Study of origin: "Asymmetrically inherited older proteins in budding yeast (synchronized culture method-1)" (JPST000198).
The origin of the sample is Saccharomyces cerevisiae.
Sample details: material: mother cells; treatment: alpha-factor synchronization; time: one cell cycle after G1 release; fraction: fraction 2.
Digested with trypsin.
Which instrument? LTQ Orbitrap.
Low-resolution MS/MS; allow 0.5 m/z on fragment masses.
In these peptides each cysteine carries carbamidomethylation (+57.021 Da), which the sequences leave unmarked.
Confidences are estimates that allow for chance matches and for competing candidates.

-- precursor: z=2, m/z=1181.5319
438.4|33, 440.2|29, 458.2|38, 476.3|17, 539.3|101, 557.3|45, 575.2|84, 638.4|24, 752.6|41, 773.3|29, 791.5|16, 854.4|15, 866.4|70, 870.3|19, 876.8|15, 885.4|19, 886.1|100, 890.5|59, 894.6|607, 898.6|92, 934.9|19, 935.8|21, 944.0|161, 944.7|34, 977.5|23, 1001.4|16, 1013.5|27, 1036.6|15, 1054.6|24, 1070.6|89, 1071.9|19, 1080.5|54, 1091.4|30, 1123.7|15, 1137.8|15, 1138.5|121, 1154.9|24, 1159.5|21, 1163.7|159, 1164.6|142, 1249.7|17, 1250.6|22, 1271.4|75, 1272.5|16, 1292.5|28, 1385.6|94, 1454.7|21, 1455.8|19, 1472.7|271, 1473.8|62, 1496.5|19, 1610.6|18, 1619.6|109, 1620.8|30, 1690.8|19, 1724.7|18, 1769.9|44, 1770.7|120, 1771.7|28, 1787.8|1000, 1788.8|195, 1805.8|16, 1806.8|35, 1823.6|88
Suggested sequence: SDSADVPAFSNSNGFNNVTFGSK (confidence 0.99)
Mods: none
Monoisotopic mass: 2361.0509 Da
Intensity explained: 78%
Cleavages seen: 14 of 22
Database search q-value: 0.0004
Organism: Saccharomyces cerevisiae
Neutral mass: 2361.049 Da
Ions assigned:
1787.8 → y17
894.6 → y17²⁺
1472.7 → y14
1788.8 → y17 isotope
944.0 → y18²⁺
1770.7 → y17-NH3
1619.6 → y15
539.3 → y5
1385.6 → y13
1070.6 → y10
1823.6 → b18
575.2 → b6
1271.4 → y12
866.4 → y8
1473.8 → y14 isotope
890.5 → b9
1080.5 → y21²⁺
557.3 → b6-H2O
1769.9 → y17-H2O
752.6 → y7
458.2 → b5-H2O
1806.8 → b18-NH3
438.4 → y4
1620.8 → y15 isotope
1091.4 → b11
1292.5 → b13
1771.7 → y17-NH3 isotope
1013.5 → y9
638.4 → y6
977.5 → b10
1454.7 → y14-H2O
1455.8 → y14-H2O isotope
1610.6 → b16
1724.7 → b17
1272.5 → y12 isotope
1805.8 → b18-H2O